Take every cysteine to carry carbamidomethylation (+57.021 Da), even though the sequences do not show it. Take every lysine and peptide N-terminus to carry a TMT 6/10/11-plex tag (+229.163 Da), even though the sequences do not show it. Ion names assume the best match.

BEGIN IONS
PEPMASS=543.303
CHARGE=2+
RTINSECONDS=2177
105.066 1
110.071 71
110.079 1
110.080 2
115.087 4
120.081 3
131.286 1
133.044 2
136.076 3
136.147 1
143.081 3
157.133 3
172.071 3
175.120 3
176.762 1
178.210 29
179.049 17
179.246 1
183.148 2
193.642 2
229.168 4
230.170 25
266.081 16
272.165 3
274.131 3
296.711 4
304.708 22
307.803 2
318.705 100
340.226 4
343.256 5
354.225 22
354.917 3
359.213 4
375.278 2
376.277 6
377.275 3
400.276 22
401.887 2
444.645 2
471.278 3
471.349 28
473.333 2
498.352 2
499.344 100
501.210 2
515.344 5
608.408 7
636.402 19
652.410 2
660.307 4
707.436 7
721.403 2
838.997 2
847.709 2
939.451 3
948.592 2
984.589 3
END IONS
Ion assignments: b3+ = 499.344 | b4++ = 318.705 | immonium H = 110.071 | a3+ = 471.349 | tag ion = 230.170 | b5++ = 354.225 | b2+ = 400.276 | b4+ = 636.402 | y1+ = 179.049 | y2+ = 266.081 | a4+ = 608.408 | b5+ = 707.436 | b1+ = 343.256 | immonium C(cam) = 133.044
Call: LGVHALSC
Match probability: 99%
Modifications: only the fixed ones | Molecular formula: C44[13C]4H81N12[15N]O13S | Matched intensity: 73% | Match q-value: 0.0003 | Source protein: L-lactate dehydrogenase A chain (Ldha, P06151) | Taxon: Mus musculus | Precursor neutral mass: 1084.591 Da | Specificity: one end was not made by the enzyme | Order not fixed by the main ion series: none

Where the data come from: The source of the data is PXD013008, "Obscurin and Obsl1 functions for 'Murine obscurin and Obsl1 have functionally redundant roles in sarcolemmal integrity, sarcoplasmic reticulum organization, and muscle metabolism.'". Material from Mus musculus was analysed. Conditions of this sample: run type: fraction series; material: tibialis anterior muscle. Peptides were produced with trypsin as the protease. Tandem mass spectra were obtained on LTQ Orbitrap Elite by means of HCD fragmentation.